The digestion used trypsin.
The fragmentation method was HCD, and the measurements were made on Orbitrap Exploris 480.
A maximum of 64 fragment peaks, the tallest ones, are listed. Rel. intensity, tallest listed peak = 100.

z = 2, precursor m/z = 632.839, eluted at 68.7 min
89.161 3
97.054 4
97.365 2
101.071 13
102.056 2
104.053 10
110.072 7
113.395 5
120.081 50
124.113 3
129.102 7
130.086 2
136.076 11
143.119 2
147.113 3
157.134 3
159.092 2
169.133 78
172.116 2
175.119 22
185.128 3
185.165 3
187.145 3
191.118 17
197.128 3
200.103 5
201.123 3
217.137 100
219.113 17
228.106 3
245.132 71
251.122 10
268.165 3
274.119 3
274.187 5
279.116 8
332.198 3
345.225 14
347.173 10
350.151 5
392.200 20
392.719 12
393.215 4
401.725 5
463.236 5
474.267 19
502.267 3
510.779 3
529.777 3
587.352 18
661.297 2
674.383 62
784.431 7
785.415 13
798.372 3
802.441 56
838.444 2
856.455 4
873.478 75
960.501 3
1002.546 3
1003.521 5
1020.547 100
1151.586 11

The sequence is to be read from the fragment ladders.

The neutral mass of the precursor (m/z 632.839, 2+) is 1263.663 Da.

y series from the C-terminal end, starting value H2O + H+ (19.018):
y1 175.119: +156.101 = R
y2 274.187: +99.068 = V
y3 345.225: +71.038 = A
y4 474.267: +129.042 = E
y5 587.352: +113.085 = L/I
y6 674.383: +87.031 = S
y7 802.441: +128.058 = Q
y8 873.478: +71.037 = A
y9 1020.547: +147.069 = F
y10 1151.586: +131.039 = M
What is left from the last y ion to MH+: 113.08 = L/I

Starting from a proton (1.007), the b series reads from the N-terminus:
b2 245.132: +244.125 = a gap, perhaps F + P, or L/I + M
b3 392.200: +147.068 = F
b4 463.236: +71.036 = A

Result: LMFAQSLEAVR, 1263.665 Da (calculated). Note that the steps do not separate L from I.

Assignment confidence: 99%
Identified fragments: 1020.547 y9, 217.137 a2, 873.478 y8, 245.132 b2, 674.383 y6, 802.441 y7, 120.081 immonium F, 175.119 y1, 392.200 b3, 474.267 y4, 587.352 y5, 219.113 internal-FA, 191.118 internal-FA-CO, 345.225 y3, 785.415 y7-NH3, 101.071 immonium Q, 392.719 y7-H2O^2+, 1151.586 y10, 251.122 internal-MF-CO, 347.173 internal-FAQ, 104.053 immonium M, 279.116 internal-MF, 784.431 y7-H2O, 350.151 internal-MFA, 1003.521 y9-NH3, 463.236 b4, 401.725 y7^2+, 274.187 y2, 200.103 internal-AQ, 393.215 y7-NH3^2+, 856.455 y8-NH3, 502.267 y9-NH3^2+, 510.779 y9^2+, 201.123 internal-SL, 102.056 immonium E, 661.297 b6-NH3